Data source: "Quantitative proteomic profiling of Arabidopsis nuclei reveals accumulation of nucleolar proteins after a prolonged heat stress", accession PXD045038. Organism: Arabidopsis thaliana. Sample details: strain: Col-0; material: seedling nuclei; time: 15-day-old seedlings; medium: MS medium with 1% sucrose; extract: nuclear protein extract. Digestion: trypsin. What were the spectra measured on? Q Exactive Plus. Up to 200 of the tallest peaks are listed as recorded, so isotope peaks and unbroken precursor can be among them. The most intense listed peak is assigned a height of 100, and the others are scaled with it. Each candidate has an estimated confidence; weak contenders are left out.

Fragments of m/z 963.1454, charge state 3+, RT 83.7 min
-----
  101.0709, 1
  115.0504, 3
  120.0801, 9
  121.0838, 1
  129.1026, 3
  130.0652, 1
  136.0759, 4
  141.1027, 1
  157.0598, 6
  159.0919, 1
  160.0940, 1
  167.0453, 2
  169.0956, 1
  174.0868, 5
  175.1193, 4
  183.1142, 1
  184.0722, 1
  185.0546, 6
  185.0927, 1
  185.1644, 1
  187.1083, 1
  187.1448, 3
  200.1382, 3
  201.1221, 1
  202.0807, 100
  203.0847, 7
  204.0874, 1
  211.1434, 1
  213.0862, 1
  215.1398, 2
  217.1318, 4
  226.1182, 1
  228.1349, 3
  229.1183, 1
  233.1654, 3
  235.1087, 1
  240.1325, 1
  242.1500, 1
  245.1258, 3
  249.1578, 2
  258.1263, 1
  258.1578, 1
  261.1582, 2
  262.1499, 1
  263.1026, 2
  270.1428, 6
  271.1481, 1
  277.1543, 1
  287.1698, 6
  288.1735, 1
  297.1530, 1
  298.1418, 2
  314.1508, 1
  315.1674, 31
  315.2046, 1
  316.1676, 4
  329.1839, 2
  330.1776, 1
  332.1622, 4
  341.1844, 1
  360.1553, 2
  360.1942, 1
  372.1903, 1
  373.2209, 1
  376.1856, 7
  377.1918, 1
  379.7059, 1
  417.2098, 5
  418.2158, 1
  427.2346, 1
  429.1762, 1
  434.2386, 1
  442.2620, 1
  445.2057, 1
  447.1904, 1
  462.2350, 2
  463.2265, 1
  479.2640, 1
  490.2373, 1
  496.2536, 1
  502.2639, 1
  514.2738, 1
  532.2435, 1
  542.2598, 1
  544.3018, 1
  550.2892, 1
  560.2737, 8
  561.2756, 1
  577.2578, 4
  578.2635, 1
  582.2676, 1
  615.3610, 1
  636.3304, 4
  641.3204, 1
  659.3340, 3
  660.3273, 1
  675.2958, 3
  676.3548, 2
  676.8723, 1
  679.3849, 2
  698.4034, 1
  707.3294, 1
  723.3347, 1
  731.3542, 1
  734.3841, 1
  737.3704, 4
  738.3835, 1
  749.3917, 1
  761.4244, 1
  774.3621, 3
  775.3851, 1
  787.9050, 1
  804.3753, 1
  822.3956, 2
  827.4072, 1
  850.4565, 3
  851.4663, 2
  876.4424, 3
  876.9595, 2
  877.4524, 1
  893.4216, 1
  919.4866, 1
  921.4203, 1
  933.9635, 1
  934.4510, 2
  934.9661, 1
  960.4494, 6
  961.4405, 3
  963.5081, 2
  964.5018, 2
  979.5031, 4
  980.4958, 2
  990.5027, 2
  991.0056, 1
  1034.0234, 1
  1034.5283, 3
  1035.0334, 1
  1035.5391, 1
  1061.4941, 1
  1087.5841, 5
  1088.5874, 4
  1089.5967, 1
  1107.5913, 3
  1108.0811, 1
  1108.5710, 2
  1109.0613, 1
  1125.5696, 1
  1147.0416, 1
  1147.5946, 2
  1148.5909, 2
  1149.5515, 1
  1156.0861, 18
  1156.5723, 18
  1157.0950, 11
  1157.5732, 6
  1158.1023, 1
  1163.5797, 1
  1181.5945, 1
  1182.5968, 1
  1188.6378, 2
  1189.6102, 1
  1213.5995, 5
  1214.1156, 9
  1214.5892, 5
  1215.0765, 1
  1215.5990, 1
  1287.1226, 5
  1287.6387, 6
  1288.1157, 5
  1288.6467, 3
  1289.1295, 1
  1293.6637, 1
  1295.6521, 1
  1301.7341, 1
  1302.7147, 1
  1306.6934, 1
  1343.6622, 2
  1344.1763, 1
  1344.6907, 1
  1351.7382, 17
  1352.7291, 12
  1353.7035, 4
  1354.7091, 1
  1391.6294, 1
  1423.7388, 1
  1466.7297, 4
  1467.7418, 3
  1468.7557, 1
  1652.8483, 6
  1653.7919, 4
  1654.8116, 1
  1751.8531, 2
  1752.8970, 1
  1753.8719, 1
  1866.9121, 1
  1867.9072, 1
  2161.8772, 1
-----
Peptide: SNIFDPFSLDVWDPFKELTSSSLSR (0.99)
PTMs: none
Share of listed intensity explained: 57%
Cleavages seen: 19 of 24
Protein: 17.6 kDa class I heat shock protein 2 (HSP17.6B, Q9ZW31)
Residues: 14-38
Taxon: Arabidopsis thaliana
Observed mass: 2886.414 Da
Fragment assignments:
202.0807: b2
315.1674: b3
1156.0861: y20++
1351.7382: y12
120.0801: Imm-F
203.0847: b2 isotope
376.1856: internal-IFD
287.1698: a3
1652.8483: y14
185.0546: b2-NH3
1287.1226: y22++
174.0868: a2
1213.5995: b21++
1466.7297: y13
979.5031: y9
737.3704: y7
316.1676: b3 isotope
577.2578: b5
175.1193: y1
636.3304: y6
850.4565: y8
245.1258: y2-NH3
233.1654: internal-IF-CO
228.1349: internal-NI
659.3340: internal-PFSLDV
1467.7418: y13 isotope
187.1448: internal-LT-CO
876.4424: y15++
1107.5913: y10
200.1382: internal-NI-CO
462.2350: b4
676.3548: y12++
1751.8531: y15
360.1553: internal-FDP
263.1026: internal-FD
298.1418: b3-NH3
215.1398: internal-LT
851.4663: y8 isotope
261.1582: internal-IF
1343.6622: y23++
990.5027: y17++
1034.0234: y18++
991.0056: y17++ isotope
159.0919: Imm-W
445.2057: b4-NH3
933.9635: y16++
1468.7557: y13 2nd isotope
213.0862: internal-DP
184.0722: b2-H2O
434.2386: a4
373.2209: internal-PFK
262.1499: y2
377.1918: internal-IFD isotope
1866.9121: y16
578.2635: b5 isotope
288.1735: a3 isotope
235.1087: internal-FS
185.0927: internal-DP-CO
297.1530: b3-H2O
1867.9072: y16 isotope
204.0874: b2 2nd isotope
201.1221: internal-SL
229.1183: internal-LD
121.0838: Imm-F isotope
502.2639: internal-PFKE